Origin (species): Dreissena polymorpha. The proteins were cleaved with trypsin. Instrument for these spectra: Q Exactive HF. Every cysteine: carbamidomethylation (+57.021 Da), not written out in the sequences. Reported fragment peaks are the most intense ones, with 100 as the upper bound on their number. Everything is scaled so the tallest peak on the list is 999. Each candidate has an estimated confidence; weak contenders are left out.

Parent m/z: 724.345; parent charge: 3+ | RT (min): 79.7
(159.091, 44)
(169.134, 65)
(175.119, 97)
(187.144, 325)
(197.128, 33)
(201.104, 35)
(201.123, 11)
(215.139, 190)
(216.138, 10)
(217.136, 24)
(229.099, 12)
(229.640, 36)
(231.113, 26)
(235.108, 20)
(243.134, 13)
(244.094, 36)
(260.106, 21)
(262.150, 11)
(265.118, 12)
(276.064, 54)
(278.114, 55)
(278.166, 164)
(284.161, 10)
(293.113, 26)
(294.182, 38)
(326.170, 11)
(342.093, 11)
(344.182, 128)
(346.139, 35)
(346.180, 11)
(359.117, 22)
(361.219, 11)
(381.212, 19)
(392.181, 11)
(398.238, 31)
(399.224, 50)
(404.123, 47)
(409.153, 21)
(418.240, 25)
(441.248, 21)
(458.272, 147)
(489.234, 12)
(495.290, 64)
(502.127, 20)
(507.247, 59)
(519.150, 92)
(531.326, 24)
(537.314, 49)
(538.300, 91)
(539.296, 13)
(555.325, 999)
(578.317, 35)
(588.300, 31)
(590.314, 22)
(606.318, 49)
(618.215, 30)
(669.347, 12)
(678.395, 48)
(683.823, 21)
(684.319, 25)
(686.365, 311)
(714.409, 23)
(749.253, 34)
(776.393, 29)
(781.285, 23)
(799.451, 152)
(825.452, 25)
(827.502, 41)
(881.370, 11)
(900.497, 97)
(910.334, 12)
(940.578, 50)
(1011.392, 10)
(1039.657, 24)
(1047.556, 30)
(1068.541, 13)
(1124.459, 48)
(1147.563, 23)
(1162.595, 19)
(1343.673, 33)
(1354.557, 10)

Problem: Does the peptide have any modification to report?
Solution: No, there is none to report.

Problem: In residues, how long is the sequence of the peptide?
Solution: 18 residues in total.

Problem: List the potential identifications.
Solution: TLEYVCDQDFTLMPPVSR
ID confidence: 0.99

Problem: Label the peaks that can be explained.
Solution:
175.119: y1
187.144: a2
197.128: b2-H2O
201.104: MP-CO internal
215.139: b2
229.099: MP internal
229.640: y4^2
243.134: LE internal
244.094: DQ internal
260.106: VC internal
262.150: y2
265.118: EY-CO internal
276.064: CD internal
278.166: y5^2
284.161: PVS internal
293.113: EY internal
294.182: PPV internal
326.170: b3-H2O
344.182: b3
346.180: TLM internal
359.117: DQD internal
361.219: y3
381.212: PPVS internal
392.181: EYV internal
404.123: CDQ internal
441.248: y4-NH3
458.272: y4
489.234: b4-H2O
507.247: b4
519.150: CDQD internal
537.314: y5-H2O
538.300: y5-NH3
555.325: y5
578.317: a5
588.300: b5-H2O
606.318: b5
686.365: y6
799.451: y7
881.370: b7
900.497: y8
1047.556: y9
1124.459: b9
1162.595: y10
1354.557: b11-H2O

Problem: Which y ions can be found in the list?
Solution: y1, y2, y3, y4, y5, y6, y7, y8, y9 and y10.

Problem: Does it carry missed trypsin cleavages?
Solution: Zero missed sites.